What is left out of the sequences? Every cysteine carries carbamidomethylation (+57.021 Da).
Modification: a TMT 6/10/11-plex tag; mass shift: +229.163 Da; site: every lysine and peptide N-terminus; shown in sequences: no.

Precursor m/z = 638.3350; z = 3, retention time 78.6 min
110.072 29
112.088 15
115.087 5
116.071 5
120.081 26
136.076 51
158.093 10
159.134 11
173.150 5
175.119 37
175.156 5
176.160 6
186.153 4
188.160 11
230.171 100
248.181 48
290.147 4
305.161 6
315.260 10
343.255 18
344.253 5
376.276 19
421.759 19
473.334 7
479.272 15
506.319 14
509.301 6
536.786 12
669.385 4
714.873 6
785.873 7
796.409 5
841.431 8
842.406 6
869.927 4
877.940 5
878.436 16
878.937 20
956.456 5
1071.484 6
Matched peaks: 112.09 -> immonium R-NH3, 120.08 -> immonium F, 136.08 -> immonium Y, 158.09 -> y1-NH3, 175.12 -> y1, 230.17 -> whole tag, 305.16 -> y2-NH3, 315.26 -> a1, 343.26 -> b1, 421.76 -> y4²⁺, 479.27 -> y5²⁺, 506.32 -> b2, 536.79 -> y6²⁺, 669.39 -> b3, 714.87 -> b8²⁺, 785.87 -> y10²⁺, 796.41 -> b9²⁺, 841.43 -> b5, 956.46 -> b6, 1071.48 -> b7
Leading candidate: LYYGDDDKYFR
Estimated probability: 0.99
Alternatives: none found
PTMs: only the fixed ones
Chemical formula: C84[13C]8H131N17[15N]2O25
Mass error: +3.1 ppm
Share of listed intensity explained: 63%
Bond coverage: 9 of 10
Residues the ladder does not order: G4-D5

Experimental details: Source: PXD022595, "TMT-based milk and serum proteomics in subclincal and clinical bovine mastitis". The analysed material came from Bos taurus. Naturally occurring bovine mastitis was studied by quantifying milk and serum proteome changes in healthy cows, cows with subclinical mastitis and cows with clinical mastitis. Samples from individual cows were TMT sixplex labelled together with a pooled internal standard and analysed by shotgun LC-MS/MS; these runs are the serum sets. Sample details: material: serum. Protease for the digest: trypsin. Data were collected on Q Exactive.